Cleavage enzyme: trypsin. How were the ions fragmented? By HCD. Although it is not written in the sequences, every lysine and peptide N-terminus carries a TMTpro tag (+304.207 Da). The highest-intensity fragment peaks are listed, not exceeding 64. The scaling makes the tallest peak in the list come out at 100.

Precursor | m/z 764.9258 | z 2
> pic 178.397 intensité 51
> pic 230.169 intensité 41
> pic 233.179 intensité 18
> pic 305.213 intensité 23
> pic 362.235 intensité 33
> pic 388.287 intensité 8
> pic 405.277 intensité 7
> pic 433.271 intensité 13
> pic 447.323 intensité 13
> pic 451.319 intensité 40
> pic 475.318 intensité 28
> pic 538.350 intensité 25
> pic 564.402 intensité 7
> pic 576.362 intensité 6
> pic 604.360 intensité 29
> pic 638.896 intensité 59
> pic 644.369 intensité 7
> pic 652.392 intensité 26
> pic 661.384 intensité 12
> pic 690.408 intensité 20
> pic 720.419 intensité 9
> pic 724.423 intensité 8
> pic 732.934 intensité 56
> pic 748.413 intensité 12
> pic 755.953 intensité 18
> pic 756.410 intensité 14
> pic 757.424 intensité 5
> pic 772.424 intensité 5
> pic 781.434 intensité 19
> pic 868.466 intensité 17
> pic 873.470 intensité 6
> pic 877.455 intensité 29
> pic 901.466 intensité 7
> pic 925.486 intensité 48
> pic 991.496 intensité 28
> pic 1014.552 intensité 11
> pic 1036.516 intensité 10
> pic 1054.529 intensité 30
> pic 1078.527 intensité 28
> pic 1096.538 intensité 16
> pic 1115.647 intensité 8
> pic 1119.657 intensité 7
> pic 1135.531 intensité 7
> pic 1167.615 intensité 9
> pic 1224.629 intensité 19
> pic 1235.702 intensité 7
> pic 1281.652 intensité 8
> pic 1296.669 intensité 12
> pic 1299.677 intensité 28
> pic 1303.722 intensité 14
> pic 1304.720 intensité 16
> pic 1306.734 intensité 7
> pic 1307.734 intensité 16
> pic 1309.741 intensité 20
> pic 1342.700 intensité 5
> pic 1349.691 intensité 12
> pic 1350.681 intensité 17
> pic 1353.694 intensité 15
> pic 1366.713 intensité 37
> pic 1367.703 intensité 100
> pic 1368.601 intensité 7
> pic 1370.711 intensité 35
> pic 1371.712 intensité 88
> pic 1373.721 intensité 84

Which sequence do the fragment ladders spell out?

The precursor m/z of 764.9258 at charge 2+ translates to a neutral mass of 1527.837 Da.

Starting from water plus a proton (19.018), the y series reads from the C-terminus:
y1 451.319: +432.301 = K(+304.21)
y2 538.350: +87.031 = S
y3 652.392: +114.042 = N
y4 781.434: +129.042 = E
y5 868.466: +87.032 = S
y6 925.486: +57.020 = G
y7 1054.529: +129.043 = E
y8 1167.615: +113.086 = L/I
Subtracting the last y ion from MH+: 361.23 = G with the terminal +304.21

b series (read from the N-terminus; start 1.007, a proton):
b1 362.235: +361.228 = G with the terminal +304.21
b2 475.318: +113.083 = L/I
b3 604.360: +129.042 = E
b4 661.384: +57.024 = G
b5 748.413: +87.029 = S
b6 877.455: +129.042 = E
b7 991.496: +114.041 = N
b8 1078.527: +87.031 = S
Interval from the last b ion to the full peptide (MH+ less H2O): 432.31 = K(+304.21)

Peptide matched to the spectrum: GIEGSENSK, computed mass 1527.839 Da. These steps cannot tell L from I.

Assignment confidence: very high
Peak assignments: 925.486 y6 | 451.319 y1 | 362.235 b1 | 1054.529 y7 | 604.360 b3 | 877.455 b6 | 991.496 b7 | 475.318 b2 | 1078.527 b8 | 652.392 y3 | 538.350 y2 | 305.213 cleaved tag | 781.434 y4 | 868.466 y5 | 756.410 parent-NH3++ | 447.323 a2 | 661.384 b4 | 748.413 b5 | 1036.516 y7-H2O | 1167.615 y8 | 720.419 a5 | 576.362 a3